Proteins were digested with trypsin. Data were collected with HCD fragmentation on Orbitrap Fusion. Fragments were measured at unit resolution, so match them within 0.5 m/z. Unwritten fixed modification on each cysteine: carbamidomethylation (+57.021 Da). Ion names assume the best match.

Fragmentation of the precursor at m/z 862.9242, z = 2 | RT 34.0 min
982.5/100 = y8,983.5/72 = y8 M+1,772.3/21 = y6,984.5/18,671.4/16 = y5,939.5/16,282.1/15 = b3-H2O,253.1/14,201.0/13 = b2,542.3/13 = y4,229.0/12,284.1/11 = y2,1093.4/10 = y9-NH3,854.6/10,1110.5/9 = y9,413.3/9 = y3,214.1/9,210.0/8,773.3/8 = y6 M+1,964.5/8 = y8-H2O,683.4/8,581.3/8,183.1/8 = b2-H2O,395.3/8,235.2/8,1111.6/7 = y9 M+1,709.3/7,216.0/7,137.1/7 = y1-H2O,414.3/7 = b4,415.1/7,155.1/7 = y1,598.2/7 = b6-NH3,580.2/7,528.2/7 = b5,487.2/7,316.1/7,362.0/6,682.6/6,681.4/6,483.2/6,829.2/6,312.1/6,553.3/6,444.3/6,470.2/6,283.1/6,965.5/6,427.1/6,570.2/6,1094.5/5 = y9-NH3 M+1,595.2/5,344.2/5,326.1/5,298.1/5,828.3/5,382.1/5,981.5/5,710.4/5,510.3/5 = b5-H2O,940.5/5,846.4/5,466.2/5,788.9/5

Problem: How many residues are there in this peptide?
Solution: 15 residues long.

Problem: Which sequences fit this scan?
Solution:
#1 LSVNNSQPLTEEEEK[Label:13C(6)15N(2)] - secure, 99%

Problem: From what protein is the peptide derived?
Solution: ISWI chromatin-remodeling complex ATPase ISW1 (ISW1, P38144), residues 860 to 874.

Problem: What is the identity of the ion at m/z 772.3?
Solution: m/z 772.3 represents y6, namely the last 6 residues (TEEEEK), charge 1+.

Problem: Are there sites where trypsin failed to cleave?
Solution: Zero.

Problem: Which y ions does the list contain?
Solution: y1, y2, y3, y4, y5, y6, y8 and y9.